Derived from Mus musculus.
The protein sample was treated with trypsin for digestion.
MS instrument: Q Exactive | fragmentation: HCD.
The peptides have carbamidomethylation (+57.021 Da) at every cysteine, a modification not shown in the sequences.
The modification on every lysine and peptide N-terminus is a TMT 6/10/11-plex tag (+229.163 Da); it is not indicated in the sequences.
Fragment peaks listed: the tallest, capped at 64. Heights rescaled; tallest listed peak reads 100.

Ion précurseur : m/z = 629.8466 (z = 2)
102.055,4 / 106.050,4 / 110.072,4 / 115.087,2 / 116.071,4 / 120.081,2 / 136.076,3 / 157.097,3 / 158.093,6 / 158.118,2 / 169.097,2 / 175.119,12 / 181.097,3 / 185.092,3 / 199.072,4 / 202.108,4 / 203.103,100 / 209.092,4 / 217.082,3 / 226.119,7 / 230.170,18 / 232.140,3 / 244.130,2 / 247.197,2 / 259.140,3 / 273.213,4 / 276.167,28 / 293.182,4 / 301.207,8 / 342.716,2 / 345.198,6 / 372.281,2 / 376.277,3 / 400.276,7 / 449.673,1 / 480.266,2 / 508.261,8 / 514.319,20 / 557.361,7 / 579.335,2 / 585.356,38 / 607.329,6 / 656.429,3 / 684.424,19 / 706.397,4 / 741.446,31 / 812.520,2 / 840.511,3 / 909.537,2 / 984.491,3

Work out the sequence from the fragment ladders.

Since the precursor at m/z 629.8466 has charge 2+, its neutral mass is 1257.679 Da.

The b series is read from the N-terminus and starts from a proton (1.007):
b1 301.207: +300.200 = A with the terminal +229.16
b2 400.276: +99.069 = V
b3 514.319: +114.043 = N
b4 585.356: +71.037 = A
b5 684.424: +99.068 = V
b6 741.446: +57.022 = G
b7 840.511: +99.065 = V
What is left from the last b ion to MH+ less water: 400.16 = a stretch of undetermined residues

Together the steps give AVNAVGV<gap 400.16>, with each open stretch written as its mass.

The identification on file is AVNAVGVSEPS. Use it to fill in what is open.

SEPS weighs 400.159, for the gap of 400.16.
Peptide mass: 1257.677 Da (calculated).

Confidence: 99%
Identified fragments: 102.055 immonium E, 106.050 y1, 157.097 internal-VG, 185.092 y2-H2O, 199.072 internal-SE-H2O, 203.103 y2, 217.082 internal-SE, 226.119 internal-GVS-H2O, 230.170 cleaved tag, 244.130 internal-GVS, 273.213 a1, 301.207 b1, 372.281 a2, 400.276 b2, 514.319 b3, 557.361 a4, 585.356 b4, 656.429 a5, 684.424 b5, 741.446 b6, 812.520 a7, 840.511 b7, 909.537 b8-H2O